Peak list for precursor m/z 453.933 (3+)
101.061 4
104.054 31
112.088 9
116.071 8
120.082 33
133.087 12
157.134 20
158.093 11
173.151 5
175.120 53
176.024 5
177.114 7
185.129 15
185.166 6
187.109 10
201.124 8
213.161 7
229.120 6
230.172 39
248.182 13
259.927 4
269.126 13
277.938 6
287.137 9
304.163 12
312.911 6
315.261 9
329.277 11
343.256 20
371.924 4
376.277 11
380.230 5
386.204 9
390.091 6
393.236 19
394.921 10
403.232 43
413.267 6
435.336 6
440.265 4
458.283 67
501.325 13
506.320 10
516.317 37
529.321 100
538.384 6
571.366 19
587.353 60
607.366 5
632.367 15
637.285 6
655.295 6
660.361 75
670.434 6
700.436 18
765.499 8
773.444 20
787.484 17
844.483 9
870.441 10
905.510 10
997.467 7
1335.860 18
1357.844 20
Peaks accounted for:
175.120 y1
304.163 y2
403.232 y3
516.317 y4
587.353 y5
700.436 y6
343.256 b1
458.283 b2
529.321 b3
660.361 b4
773.444 b5
844.483 b6
158.093 y1-NH3
287.137 y2-NH3
386.204 y3-NH3
315.261 a1
501.325 a3
632.367 a4
157.134 int(LA-CO)
185.129 int(LA)
185.166 int(IV-CO)
201.124 int(VE-CO)
213.161 int(IV)
229.120 int(VE)
104.054 imm. M
112.088 imm. R-NH3
230.172 whole tag
Proposed peptide: [+229.1629]-IDAMLAIVER
Probability correct: 99%
Modifications: a TMT 6/10/11-plex tag on the N-terminus
Bond coverage: 9 of 9
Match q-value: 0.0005
Source protein: Stress-induced protein (H16_A0952, Q0KD24)
Observed mass: 1358.777 Da

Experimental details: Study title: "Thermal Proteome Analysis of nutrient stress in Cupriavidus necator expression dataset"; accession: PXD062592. In terms of species, the sample is from Cupriavidus necator H16. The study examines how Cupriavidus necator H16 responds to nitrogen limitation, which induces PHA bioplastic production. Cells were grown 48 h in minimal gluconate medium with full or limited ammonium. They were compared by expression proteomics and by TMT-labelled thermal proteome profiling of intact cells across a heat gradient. The sample: strain: H16; material: cells. Digestion of the proteins employed trypsin. Data acquired on Q Exactive. Charge deconvolution was applied to those fragments whose charge was readable.